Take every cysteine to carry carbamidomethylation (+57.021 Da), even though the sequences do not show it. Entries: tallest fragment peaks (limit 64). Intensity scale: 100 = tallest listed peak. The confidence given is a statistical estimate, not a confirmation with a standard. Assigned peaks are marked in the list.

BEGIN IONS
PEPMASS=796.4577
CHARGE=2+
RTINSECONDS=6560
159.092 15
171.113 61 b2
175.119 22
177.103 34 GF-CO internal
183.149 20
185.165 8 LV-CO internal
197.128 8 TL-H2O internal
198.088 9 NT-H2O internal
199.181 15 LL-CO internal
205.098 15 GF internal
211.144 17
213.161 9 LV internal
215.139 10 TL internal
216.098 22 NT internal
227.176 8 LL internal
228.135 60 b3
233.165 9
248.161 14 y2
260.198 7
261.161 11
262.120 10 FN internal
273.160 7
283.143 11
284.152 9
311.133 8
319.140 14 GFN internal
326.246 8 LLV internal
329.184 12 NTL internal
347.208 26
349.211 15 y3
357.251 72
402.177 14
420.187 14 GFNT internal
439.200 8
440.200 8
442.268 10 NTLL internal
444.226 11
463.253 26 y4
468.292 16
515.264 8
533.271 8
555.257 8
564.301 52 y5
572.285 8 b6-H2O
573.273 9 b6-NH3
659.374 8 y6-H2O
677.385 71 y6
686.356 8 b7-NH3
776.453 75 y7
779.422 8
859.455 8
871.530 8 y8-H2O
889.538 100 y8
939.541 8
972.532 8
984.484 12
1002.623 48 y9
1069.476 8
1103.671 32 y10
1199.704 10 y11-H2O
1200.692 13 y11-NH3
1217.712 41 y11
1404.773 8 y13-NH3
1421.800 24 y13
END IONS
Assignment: AVGFNTLLVLTNTTK
How sure: 99%
Modified residues: none; Elemental formula: C72H122N18O22; Share of listed intensity explained: 71%; Cleavages seen: 12 of 14; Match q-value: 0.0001; Precursor neutral mass: 1590.901 Da

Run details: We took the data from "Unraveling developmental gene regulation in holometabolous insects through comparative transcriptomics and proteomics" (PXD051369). organism=Bombyx mori. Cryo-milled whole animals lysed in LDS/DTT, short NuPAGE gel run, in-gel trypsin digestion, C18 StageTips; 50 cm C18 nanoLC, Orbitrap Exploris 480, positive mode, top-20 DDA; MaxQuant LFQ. enzyme=trypsin. Spectra were recorded on Orbitrap Exploris 480 using HCD fragmentation.